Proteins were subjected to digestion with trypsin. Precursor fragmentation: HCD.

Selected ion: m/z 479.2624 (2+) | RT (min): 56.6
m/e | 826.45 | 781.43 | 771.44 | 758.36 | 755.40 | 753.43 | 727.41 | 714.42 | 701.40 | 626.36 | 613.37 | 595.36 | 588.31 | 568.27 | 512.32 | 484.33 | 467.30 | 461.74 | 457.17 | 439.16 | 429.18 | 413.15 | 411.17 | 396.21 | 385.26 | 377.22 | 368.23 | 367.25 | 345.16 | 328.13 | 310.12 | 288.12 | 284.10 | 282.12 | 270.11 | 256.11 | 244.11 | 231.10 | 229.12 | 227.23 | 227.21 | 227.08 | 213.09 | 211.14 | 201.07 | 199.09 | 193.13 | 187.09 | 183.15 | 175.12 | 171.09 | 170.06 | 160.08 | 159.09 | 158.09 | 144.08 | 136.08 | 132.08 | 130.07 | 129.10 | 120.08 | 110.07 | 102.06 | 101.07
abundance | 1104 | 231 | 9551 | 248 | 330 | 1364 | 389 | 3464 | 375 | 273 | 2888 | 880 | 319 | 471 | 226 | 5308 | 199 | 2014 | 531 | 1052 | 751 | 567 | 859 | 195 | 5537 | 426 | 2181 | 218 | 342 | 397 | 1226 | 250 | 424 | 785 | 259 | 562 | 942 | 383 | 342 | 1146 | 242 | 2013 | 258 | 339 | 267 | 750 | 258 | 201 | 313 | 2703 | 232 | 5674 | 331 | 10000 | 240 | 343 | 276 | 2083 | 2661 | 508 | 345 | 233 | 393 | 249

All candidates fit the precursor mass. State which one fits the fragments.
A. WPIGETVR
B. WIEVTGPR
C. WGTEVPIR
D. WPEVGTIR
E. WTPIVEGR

The peptide is WGTEVPIR (C).

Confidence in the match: firm
Explained peaks: 102.06: E immonium; 158.09: y1-17; 159.09: W immonium; 175.12: y1; 183.15: internal PI-28; 211.14: internal PI; 213.09: internal TE-18; 229.12: internal EV; 231.10: internal TE; 244.11: b2; 270.11: internal GTE-18; 288.12: internal GTE; 345.16: b3; 367.25: y3-18; 368.23: y3-17; 377.22: y7-18(2+); 385.26: y3; 467.30: y4-17; 484.33: y4; 595.36: y5-18; 613.37: y5; 714.42: y6; 753.43: y7-18; 771.44: y7